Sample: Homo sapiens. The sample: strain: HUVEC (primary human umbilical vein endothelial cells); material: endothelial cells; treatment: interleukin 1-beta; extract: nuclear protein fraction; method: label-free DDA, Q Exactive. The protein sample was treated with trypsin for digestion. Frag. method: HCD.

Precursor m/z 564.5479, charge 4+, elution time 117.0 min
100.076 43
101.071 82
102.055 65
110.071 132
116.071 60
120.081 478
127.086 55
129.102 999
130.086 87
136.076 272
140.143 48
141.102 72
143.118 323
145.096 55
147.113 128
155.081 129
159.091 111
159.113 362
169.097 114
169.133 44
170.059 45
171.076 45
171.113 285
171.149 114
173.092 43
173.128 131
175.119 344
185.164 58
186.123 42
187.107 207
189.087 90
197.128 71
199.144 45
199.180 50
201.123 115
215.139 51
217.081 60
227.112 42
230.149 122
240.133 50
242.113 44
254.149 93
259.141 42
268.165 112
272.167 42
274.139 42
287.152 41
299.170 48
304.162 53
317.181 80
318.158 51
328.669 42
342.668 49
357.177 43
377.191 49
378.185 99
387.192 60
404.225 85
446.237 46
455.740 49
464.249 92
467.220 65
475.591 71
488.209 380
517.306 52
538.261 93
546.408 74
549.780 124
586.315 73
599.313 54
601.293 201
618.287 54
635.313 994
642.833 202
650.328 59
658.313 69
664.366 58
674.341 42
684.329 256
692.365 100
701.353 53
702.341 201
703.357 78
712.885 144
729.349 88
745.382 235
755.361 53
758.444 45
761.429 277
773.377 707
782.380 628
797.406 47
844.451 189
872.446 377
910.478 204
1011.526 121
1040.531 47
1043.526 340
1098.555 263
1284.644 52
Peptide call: SREDLTAVVSVSTKFPAYER
Assignment confidence: 99%
Modified residues: none
Precursor mass error: +1.4 ppm
Share of listed intensity explained: 68%
Bonds covered: 16 of 19
Measured neutral mass: 2254.162 Da
Marked peaks:
immonium E: 102.055
immonium F: 120.081
immonium Y: 136.076
PA-CO internal: 141.102
AV-CO internal: 143.118
TA-CO internal: 145.096
TA-H2O internal: 155.081
VS-CO internal: 159.113
PA internal: 169.097
ST-H2O internal: 171.076
AV internal: 171.113
VV-CO internal: 171.149
TA internal: 173.092
y1: 175.119
VS internal: 187.107
ST internal: 189.087
LT-H2O internal: 197.128
VV internal: 199.144
LT internal: 215.139
b2-NH3: 227.112
TK internal: 230.149
SVS internal: 274.139
STK-H2O internal: 299.170
y2: 304.162
STK internal: 317.181
y5 2+: 318.158
b6-H2O 2+: 342.668
b7-H2O 2+: 378.185
b7 2+: 387.192
y7 2+: 455.740
STKF internal: 464.249
y3: 467.220
b4: 488.209
y4: 538.261
y9 2+: 549.780
y10 2+: 599.313
b5: 601.293
y5-NH3: 618.287
y5: 635.313
y11 2+: 642.833
a6: 674.341
b6-H2O: 684.329
y12 2+: 692.365
b6: 702.341
a7: 745.382
b7-H2O: 755.361
b7: 773.377
y6: 782.380
a8: 844.451
b8: 872.446
y7: 910.478
y8: 1011.526
b10-H2O: 1040.531
y9: 1098.555
y11: 1284.644